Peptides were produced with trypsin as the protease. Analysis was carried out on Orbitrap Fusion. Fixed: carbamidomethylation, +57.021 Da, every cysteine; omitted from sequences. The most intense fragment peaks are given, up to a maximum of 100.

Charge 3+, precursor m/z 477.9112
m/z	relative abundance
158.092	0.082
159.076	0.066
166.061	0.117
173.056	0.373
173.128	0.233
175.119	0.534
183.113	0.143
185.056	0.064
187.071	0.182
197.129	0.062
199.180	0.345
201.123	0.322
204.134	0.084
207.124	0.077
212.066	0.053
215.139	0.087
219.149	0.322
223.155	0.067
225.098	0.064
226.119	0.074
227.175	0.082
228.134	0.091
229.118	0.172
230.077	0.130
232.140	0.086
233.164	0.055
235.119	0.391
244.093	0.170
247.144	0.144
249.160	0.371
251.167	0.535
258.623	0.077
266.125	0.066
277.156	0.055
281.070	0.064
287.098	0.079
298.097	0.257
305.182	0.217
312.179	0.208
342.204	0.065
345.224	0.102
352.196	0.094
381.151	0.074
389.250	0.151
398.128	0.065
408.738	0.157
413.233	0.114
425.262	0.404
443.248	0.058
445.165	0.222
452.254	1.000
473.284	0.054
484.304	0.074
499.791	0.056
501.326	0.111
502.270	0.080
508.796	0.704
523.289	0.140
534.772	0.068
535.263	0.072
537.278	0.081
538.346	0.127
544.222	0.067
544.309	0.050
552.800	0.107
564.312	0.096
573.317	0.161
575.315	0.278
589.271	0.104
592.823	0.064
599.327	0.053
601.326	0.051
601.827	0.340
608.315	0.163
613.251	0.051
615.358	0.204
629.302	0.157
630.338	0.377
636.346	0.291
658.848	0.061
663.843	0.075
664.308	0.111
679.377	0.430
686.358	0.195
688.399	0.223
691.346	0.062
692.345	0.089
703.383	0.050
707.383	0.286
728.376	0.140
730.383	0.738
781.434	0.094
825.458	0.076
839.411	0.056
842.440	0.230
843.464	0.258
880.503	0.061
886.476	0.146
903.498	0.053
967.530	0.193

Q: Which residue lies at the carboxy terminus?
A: That is arginine (R).

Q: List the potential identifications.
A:
- DGGGEISLSDLRGR, confident, 99%

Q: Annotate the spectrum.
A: y1-17 at 158.092; b2 at 173.056; y1 at 175.119; b3-18 at 212.066; b3 at 230.077; y2 at 232.140; GGE internal at 244.093; y4^2 at 251.167; b4 at 287.098; y6^2 at 352.196; b5-18 at 398.128; y7^2 at 408.738; y8-18^2 at 443.248; y8^2 at 452.254; y4-17 at 484.304; y9-18^2 at 499.791; y4 at 501.326; y9^2 at 508.796; y10-18^2 at 564.312; y10^2 at 573.317; y11-18^2 at 592.823; y5-17 at 599.327; y11^2 at 601.827; b13^2 at 629.302; y12^2 at 630.338; y13^2 at 658.848; y6-17 at 686.358; y6 at 703.383; y8-17 at 886.476; y8 at 903.498
Probably mixed in: IDPHSVNELLHR [z=3] - b2 at 229.118; y2 at 312.179; y3 at 425.262; y4 at 538.346; y6 at 781.434; y7 at 880.503; y8 at 967.530